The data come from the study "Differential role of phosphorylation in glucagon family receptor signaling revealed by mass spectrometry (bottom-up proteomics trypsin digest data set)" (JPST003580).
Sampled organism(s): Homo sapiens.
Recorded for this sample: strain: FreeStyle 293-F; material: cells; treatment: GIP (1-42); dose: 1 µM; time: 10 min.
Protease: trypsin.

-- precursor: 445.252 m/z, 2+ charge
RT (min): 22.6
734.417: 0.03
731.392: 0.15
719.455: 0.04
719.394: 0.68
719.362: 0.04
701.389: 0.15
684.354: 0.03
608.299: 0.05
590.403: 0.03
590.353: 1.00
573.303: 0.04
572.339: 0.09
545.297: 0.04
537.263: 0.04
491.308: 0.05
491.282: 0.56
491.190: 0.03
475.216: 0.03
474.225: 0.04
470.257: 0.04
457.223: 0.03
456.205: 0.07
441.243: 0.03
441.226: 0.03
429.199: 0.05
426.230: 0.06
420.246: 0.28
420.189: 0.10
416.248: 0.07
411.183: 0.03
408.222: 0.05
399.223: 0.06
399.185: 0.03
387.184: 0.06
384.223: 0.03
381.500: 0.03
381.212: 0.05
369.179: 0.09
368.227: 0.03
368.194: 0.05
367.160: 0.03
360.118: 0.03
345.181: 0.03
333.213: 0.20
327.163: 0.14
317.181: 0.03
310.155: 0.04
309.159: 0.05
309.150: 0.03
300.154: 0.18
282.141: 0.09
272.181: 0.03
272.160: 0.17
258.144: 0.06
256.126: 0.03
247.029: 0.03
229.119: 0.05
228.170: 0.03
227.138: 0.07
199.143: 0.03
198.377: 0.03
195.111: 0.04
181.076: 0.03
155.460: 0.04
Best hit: (cam)-IEVASSVK
Conf.: 80%
Observed mass: 888.489 Da
Labelled peaks: 228.170 y2-18 | 229.119 EV internal | 258.144 VAS internal | 272.160 a2 | 282.141 b2-18 | 300.154 b2 | 333.213 y3 | 381.212 b3-18 | 387.184 EVAS internal | 399.223 b3 | 420.246 y4 | 470.257 b4 | 491.282 y5 | 572.339 y6-18 | 590.353 y6 | 701.389 y7-18 | 719.394 y7